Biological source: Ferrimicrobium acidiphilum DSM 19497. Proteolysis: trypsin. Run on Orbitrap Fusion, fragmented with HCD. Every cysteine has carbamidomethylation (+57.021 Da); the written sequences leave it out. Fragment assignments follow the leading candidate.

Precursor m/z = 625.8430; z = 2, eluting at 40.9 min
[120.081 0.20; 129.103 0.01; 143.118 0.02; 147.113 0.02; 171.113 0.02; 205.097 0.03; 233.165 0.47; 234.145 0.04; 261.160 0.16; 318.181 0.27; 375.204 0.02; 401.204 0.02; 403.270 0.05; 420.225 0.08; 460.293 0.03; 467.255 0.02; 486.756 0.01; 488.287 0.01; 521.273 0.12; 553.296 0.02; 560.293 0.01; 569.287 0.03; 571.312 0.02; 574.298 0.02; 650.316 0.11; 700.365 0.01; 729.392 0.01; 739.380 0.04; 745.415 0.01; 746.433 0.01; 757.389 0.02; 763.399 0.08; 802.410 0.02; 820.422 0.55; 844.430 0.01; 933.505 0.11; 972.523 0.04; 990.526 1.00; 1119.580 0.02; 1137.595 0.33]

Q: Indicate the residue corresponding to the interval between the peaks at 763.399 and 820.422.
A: Gap: 57.023 | Match: glycine (G) | Residue mass: 57.021

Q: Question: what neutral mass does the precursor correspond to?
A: Result 1249.671 Da; calc: (m/z − 1.00728) × 2.

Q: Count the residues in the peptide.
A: 11 residues long.

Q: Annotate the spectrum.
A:
* 147.113 = y(1)+
* 234.145 = y(2)+
* 420.225 = y(3)+
* 521.273 = y(4)+
* 650.316 = y(5)+
* 763.399 = y(6)+
* 820.422 = y(7)+
* 933.505 = y(8)+
* 467.255 = y(8)++
* 990.526 = y(9)+
* 1137.595 = y(10)+
* 261.160 = b(2)+
* 318.181 = b(3)+
* 488.287 = b(5)+
* 129.103 = y(1)-H2O+
* 802.410 = y(7)-H2O+
* 972.523 = y(9)-H2O+
* 1119.580 = y(10)-H2O+
* 560.293 = y(10)-H2O++
* 233.165 = a(2)+
* 460.293 = a(5)+
* 143.118 = int. GL-CO
* 171.113 = int. GL
* 205.097 = int. FG
* 375.204 = int. FGLG
* 401.204 = int. GLET
* 120.081 = imm. F

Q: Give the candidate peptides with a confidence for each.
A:
  IFGLGLETWSK, confident